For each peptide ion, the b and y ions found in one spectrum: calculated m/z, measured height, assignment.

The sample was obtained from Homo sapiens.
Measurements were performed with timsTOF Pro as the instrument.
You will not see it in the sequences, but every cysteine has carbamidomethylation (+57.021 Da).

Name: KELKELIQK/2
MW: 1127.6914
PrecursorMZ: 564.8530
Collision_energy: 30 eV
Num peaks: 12
275.171 43 y2
371.229 39 b3
388.255 20 y3
499.324 17 b4
501.340 89 y4
630.382 83 y5
741.451 78 b6
758.477 100 y6
854.535 63 b7
871.561 19 y7
982.593 70 b8
1000.604 87 y8

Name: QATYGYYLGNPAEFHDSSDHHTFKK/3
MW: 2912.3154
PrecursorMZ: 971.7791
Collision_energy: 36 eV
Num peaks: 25
301.151 43 b3
464.214 95 b4
521.235 78 b5
669.813 72 y11++
684.299 55 b6
743.347 48 y12++
797.442 41 y6
847.362 88 b7
891.913 38 y15++
914.402 57 b16++
948.935 48 y16++
960.446 90 b8
977.446 17 y17++
999.501 66 y8
1033.988 38 y18++
1058.948 50 b19++
1115.519 84 y19++
1197.051 86 y20++
1225.562 76 y21++
1299.600 17 b12
1307.093 93 y22++
1338.619 93 y11
1357.617 72 y23++
1393.136 100 y24++
1428.643 38 b13

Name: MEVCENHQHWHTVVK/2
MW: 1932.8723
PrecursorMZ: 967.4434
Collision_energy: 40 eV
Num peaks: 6
446.297 65 y4
583.356 17 y5
769.436 33 y6
906.494 100 y7
1034.553 97 y8
1165.451 17 b9

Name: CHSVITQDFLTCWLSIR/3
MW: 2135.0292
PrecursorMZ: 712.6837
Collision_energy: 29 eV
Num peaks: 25
288.203 47 y2
337.703 58 y5++
375.235 80 y3
385.129 49 b3
417.718 58 y6++
468.242 99 y7++
471.211 100 b8++
484.197 23 b4
488.319 58 y4
524.784 86 y8++
544.745 70 b9++
597.281 55 b5
598.318 40 y9++
601.287 30 b10++
651.811 24 b11++
674.398 51 y5
826.388 27 b7
834.429 60 y6
935.477 27 y7
941.415 69 b8
1048.561 56 y8
1088.483 59 b9
1195.629 34 y9
1201.567 27 b10
1302.615 51 b11

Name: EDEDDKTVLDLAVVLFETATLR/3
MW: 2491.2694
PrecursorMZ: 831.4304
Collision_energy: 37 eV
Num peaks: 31
245.077 57 b2
288.203 32 y2
389.251 18 y3
419.227 51 y7++
460.288 46 y4
523.238 37 b9++
525.303 37 y9++
561.336 39 y5
574.837 18 y10++
580.751 44 b10++
604.173 23 b5
637.293 48 b11++
672.812 100 b12++
690.378 47 y6
722.346 55 b13++
771.880 55 b14++
828.422 42 b15++
830.488 14 y15++
837.446 51 y7
932.384 7 b8
950.531 27 y8
1045.468 15 b9
1049.599 88 y9
1148.667 34 y10
1160.495 7 b10
1219.704 40 y11
1273.579 29 b11
1344.617 14 b12
1443.685 36 b13
1542.753 6 b14
1655.837 7 b15

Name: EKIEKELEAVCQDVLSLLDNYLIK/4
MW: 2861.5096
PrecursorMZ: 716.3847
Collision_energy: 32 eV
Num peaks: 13
650.387 14 y5
757.409 22 b6
765.414 76 y6
786.882 57 b13++
836.417 100 b14++
878.498 53 y7
991.582 42 y8
1078.614 23 y9
1107.072 36 b19++
1169.641 44 b10
1191.698 39 y10
1245.625 69 b21++
1457.730 19 b12

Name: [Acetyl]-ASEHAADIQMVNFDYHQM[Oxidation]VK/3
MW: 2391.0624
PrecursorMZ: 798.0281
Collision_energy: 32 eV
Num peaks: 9
598.274 64 b11++
599.271 70 y9++
714.326 79 y11++
892.411 100 y14++
1031.977 25 y17++
1073.952 55 b18++
1083.493 27 y8
1096.499 8 y18++
1140.015 21 y19++

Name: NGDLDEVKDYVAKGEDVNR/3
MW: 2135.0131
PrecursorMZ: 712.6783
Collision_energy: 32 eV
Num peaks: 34
287.099 77 b3
289.162 30 y2
388.230 82 y3
400.183 32 b4
409.212 100 y7++
444.730 80 y8++
494.265 70 y9++
503.257 51 y4
515.210 41 b5
575.257 45 b10++
575.796 53 y10++
632.300 52 y5
633.310 65 y11++
644.252 91 b6
660.309 95 b12++
689.321 74 y6
697.357 88 y12++
743.321 51 b7
746.891 28 y13++
811.413 30 y14++
817.416 35 y7
868.926 74 y15++
871.416 10 b8
874.902 53 b16++
888.453 27 y8
925.468 57 y16++
982.982 59 y17++
986.443 33 b9
987.522 41 y9
1011.492 14 y18++
1149.506 62 b10
1150.585 22 y10
1248.574 11 b11
1319.611 24 b12

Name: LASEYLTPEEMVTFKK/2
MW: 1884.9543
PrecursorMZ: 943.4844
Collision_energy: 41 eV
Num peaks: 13
401.203 82 b4
523.324 84 y4
564.266 90 b5
622.392 96 y5
677.350 100 b6
778.398 86 b7
882.475 18 y7
1108.571 88 y9
1209.618 57 y10
1322.702 37 y11
1464.693 45 b13
1485.766 59 y12
1614.808 37 y13

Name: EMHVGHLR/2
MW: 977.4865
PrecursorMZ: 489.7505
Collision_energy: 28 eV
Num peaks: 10
288.203 17 y2
398.149 20 b3
425.262 21 y3
482.283 100 y4
497.218 9 b4
581.352 27 y5
691.298 3 b6
718.411 6 y6
804.382 10 b7
849.451 5 y7

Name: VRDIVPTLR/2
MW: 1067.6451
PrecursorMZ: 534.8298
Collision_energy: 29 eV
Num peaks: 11
256.177 74 b2
371.204 55 b3
389.251 30 y3
484.288 100 b4
486.303 61 y4
583.356 68 b5
585.372 54 y5
698.456 29 y6
781.457 51 b7
813.483 100 y7
894.541 95 b8

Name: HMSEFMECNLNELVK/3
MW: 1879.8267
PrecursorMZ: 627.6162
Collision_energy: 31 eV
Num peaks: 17
269.107 35 b2
356.139 9 b3
359.265 21 y3
485.181 67 b4
488.308 46 y4
602.351 100 y5
632.250 86 b5
640.249 25 b10++
715.435 50 y6
761.792 59 b12++
763.290 97 b6
806.871 9 y13++
829.478 29 y7
892.333 26 b7
989.508 9 y8
1052.363 17 b8
1118.551 44 y9

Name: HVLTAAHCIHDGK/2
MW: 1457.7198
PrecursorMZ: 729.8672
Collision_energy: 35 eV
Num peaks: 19
237.135 81 b2
319.161 57 y3
350.219 78 b3
451.266 82 b4
456.220 48 y4
522.303 39 b5
569.304 87 y5
593.341 100 b6
729.335 96 y6
730.399 43 b7
866.394 46 y7
890.430 41 b8
937.431 25 y8
1003.514 38 b9
1008.468 30 y9
1109.516 34 y10
1222.600 49 y11
1255.600 29 b11
1321.668 23 y12

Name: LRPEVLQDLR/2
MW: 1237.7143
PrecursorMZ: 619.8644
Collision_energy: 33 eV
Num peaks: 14
270.192 29 b2
288.203 90 y2
403.230 12 y3
496.288 4 b4
531.289 15 y4
595.356 21 b5
644.373 7 y5
708.440 12 b6
743.441 4 y6
836.499 14 b7
872.484 4 y7
951.526 100 b8
969.536 12 y8
1064.610 17 b9